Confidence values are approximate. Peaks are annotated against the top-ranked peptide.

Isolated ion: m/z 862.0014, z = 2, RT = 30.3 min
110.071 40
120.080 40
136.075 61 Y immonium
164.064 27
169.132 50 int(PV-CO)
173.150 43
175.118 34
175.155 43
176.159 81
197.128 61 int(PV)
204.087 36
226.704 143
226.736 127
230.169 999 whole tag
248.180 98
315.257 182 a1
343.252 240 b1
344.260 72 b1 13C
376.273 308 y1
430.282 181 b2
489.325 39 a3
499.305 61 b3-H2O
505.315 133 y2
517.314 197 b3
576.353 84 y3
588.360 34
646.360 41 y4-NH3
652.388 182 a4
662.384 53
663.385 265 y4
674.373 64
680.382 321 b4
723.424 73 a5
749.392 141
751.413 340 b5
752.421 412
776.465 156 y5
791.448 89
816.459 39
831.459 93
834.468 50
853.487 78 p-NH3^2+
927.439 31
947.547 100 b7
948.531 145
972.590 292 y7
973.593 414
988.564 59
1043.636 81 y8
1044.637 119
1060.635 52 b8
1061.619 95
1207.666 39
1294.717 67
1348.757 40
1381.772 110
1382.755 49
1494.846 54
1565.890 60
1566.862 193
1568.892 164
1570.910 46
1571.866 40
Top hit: (tmt)-LSSYAPVISAEK(tmt) - 99%
Mods: a TMT 6/10/11-plex tag on the N-terminus and a TMT 6/10/11-plex tag on K12 | Precursor error: -5.0 ppm | Intensity explained: 58% | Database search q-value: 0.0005 | Neutral mass: 1721.988 Da | Order not shown by the fragments: P6-V7

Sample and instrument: Taxon: Arabidopsis thaliana. The sample: material: whole seedlings. Digestion: trypsin. The instrument was Q Exactive, and the fragmentation method was HCD.